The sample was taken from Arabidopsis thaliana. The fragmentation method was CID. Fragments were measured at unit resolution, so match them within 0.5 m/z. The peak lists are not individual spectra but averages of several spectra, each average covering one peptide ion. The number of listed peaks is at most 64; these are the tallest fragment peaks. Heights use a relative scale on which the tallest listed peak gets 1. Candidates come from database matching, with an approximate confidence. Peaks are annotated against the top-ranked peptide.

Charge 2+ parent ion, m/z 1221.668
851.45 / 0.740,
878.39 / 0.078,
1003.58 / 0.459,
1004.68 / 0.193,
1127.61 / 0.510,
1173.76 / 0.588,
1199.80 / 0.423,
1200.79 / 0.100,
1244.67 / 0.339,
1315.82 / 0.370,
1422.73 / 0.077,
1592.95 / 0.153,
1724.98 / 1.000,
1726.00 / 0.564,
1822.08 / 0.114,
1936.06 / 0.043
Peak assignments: 851.45 (y7), 1127.61 (y9), 1724.98 (y16), 1003.58 (b7), 1173.76 (b9), 1244.67 (b10), 1315.82 (b11), 1422.73 (y13-NH3), 1822.08 (b15-H2O), 1004.68 (b7 M+1), 1726.00 (y16 M+1)
Candidate: [iTRAQ8plex]-IANDTIAGLAAYIFTNSVQR
ID confidence: 90%
Could also be: none found
Modified residues: an iTRAQ 8-plex tag on the N-terminus
Molecular formula: C102[13C]7H176N29[15N]O33
Explained intensity: 86%
Bond coverage: 6 of 19
Protein match: Succinate-semialdehyde dehydrogenase, mitochondrial (ALDH5F1, Q9SAK4)
Protein's organism: Arabidopsis thaliana